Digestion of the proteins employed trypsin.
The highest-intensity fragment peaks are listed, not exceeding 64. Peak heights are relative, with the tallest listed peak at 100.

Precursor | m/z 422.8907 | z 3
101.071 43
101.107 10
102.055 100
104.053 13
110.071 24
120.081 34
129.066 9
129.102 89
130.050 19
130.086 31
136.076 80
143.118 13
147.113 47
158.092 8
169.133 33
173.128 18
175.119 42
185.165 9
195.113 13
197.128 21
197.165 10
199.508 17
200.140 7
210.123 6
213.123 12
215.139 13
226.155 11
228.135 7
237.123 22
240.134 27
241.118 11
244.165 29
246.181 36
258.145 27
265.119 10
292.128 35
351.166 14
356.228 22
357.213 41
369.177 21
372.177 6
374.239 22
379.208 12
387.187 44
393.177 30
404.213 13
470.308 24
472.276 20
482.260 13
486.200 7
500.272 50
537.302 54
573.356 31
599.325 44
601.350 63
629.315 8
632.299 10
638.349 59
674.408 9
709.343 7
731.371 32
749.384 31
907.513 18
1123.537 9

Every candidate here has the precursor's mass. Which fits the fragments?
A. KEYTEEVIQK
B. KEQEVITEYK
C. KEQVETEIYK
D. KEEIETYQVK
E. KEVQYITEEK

The answer is D, KEEIETYQVK.

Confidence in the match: 99%
Peak labels: Q immonium = 101.071, a1+ = 101.107, E immonium = 102.055, y1-H2O+ = 129.102, y1-NH3+ = 130.086, Y immonium = 136.076, y1+ = 147.113, b2-H2O+ = 240.134, b2-NH3+ = 241.118, y2+ = 246.181, b2+ = 258.145, y3-H2O+ = 356.228, y3-NH3+ = 357.213, b3-H2O+ = 369.177, int. EEI = 372.177, y3+ = 374.239, b3+ = 387.187, int. TYQ = 393.177, a4+ = 472.276, b4-H2O+ = 482.260, b4+ = 500.272, y4+ = 537.302, b5+ = 629.315, y5+ = 638.349, y6-H2O+ = 749.384